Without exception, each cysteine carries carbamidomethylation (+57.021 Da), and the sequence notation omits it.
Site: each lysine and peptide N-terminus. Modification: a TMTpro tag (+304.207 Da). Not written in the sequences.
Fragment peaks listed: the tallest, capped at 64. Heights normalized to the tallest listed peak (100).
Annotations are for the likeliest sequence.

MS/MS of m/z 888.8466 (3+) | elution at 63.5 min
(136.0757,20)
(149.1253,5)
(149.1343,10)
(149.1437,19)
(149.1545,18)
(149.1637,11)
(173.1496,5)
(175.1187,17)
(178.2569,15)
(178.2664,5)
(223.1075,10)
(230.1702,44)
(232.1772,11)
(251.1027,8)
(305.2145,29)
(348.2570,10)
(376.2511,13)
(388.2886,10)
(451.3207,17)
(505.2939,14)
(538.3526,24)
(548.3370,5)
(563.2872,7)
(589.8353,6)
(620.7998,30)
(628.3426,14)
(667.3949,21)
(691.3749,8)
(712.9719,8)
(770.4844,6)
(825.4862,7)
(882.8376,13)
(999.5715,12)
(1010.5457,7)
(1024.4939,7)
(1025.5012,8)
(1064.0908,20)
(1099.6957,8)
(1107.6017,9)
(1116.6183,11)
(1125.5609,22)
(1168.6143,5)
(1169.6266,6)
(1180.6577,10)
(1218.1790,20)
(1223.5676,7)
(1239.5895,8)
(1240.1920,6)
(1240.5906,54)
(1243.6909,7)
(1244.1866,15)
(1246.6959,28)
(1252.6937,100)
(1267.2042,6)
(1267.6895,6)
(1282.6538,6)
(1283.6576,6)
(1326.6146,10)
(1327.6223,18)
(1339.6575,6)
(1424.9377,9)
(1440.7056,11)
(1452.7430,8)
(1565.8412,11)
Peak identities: 451.3207 = y1; 538.3526 = y2; 667.3949 = y3; 1099.6957 = y4; 1424.9377 = y7; 712.9719 = y7(2+); 770.4844 = y8(2+); 376.2511 = b1; 505.2939 = b2; 691.3749 = b3; 1010.5457 = b5; 1125.5609 = b6; 563.2872 = b6(2+); 1240.5906 = b7; 620.7998 = b7(2+); 1339.6575 = b8; 1452.7430 = b9; 1565.8412 = b10; 999.5715 = b11(2+); 1064.0908 = b12(2+); 1107.6017 = b13(2+); 1223.5676 = b7-NH3; 348.2570 = a1; 882.8376 = parent-H2O(3+); 136.0757 = Y immonium; 305.2145 = cleaved tag
Match: AEWYRDDVLLKESK (0.99)
Modifications: only the fixed ones
Error: +2.8 ppm
Intensity explained: 43%
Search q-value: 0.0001

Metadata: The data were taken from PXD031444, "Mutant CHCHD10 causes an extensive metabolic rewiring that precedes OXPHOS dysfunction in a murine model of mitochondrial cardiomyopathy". The sample material stems from Mus musculus. Sample details: material: heart. The digest was prepared with trypsin. The fragmentation method was HCD, and the measurements were made on Orbitrap Fusion Lumos.